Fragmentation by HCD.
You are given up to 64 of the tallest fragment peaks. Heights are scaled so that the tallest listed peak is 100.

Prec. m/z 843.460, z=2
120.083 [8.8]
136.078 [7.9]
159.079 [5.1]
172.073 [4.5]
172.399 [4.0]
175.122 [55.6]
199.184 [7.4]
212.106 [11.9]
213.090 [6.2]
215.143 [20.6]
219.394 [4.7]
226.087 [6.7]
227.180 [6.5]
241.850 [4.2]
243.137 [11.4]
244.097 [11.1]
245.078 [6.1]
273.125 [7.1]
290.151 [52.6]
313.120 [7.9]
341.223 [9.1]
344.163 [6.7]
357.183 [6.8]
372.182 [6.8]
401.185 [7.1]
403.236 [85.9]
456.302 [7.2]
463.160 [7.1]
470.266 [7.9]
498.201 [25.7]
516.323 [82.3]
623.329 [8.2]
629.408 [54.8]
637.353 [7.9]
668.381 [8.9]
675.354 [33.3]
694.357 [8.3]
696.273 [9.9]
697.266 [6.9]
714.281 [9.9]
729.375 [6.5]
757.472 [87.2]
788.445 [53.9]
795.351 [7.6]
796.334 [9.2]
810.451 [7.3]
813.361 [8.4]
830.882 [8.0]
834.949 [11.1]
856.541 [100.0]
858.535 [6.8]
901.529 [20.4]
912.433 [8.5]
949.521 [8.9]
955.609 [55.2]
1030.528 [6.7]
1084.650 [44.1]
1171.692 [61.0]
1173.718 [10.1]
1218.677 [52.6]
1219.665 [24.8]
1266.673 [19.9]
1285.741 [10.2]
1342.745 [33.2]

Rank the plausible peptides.
ASANGNSEVVKLLLDR
Confidence in the match: 99%
Runners-up: -

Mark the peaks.
b2 at 159.079, internal-NG at 172.073, y1 at 175.122, internal-LL-CO at 199.184, b3-H2O at 212.106, internal-LL at 227.180, y2-NH3 at 273.125, y2 at 290.151, b4 at 344.163, b5 at 401.185, y3 at 403.236, b6-NH3 at 498.201, y4 at 516.323, y5 at 629.408, b8-NH3 at 714.281

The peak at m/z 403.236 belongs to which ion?
Peak m/z 403.236 -> y3: the last 3 residues (LDR), charge 1+.

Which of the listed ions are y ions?
y1, y2, y3, y4 and y5.

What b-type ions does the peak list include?
b2, b4 and b5.

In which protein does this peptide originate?
Putative POTE ankyrin domain family member M (POTEM, A6NI47), residues 180 to 195 (other genes whose proteins hold it: 4).